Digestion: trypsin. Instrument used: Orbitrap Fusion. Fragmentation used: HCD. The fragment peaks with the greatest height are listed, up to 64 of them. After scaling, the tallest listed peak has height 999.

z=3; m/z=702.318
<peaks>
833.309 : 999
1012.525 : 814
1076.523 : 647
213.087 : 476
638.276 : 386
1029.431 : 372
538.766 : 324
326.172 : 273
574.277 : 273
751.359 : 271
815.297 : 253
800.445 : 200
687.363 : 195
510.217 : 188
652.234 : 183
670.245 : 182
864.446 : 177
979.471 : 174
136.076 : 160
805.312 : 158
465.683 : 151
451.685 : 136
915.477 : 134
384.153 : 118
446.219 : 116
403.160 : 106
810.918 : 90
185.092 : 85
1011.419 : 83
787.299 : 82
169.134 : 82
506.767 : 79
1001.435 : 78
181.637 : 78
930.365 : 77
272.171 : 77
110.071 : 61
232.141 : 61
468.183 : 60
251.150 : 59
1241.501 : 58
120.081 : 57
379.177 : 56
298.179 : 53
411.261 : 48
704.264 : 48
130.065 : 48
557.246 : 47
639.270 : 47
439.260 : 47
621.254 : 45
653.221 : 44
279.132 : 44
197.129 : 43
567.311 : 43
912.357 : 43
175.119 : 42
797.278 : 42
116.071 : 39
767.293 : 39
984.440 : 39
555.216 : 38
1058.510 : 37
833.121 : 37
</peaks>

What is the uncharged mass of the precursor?
2103.932 Da, which is the difference m/z − 1.00728 multiplied by 3.

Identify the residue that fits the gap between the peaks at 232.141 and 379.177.
Gap: 147.036 | Match: methionine (M) with oxidation | Residue mass: 147.035

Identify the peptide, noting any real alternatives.
ENSHSDYPVPDLLQMM[+15.9949]GR (95%)

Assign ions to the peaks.
y1+ 175.119, y2+ 232.141, y3+ 379.177, y4+ 510.217, y5+ 638.276, y6+ 751.359, y7+ 864.446, y8+ 979.471, y9+ 1076.523, y9++ 538.766, b4+ 468.183, b5+ 555.216, b6+ 670.245, b7+ 833.309, b8+ 930.365, b8++ 465.683, b9+ 1029.431, b11+ 1241.501, b11++ 621.254, y4-CH4SO+ 446.219, y5-CH4SO+ 574.277, y6-CH4SO+ 687.363, y7-CH4SO+ 800.445, y8-CH4SO+ 915.477, y9-CH4SO+ 1012.525, y9-H2O+ 1058.510, y9-CH4SO++ 506.767, b6-H2O+ 652.234, b6-NH3+ 653.221, b7-H2O+ 815.297, b8-H2O+ 912.357, b9-H2O+ 1011.419, a7+ 805.312, a9+ 1001.435, internal-PV-CO 169.134, internal-PD-CO 185.092, internal-PV 197.129, internal-PD 213.087, internal-PDL 326.172, internal-PDLLQ 567.311, imm H 110.071, imm Y 136.076

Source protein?
DExH-box ATP-dependent RNA helicase DExH12 (BRR2A, Q9SYP1), residues 1700 to 1717; it is shared, with other genes numbering 3.

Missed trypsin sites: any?
Count: 0.

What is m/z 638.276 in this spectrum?
The peak at m/z 638.276 is y5+: the last 5 residues (QMMGR), charge 1+.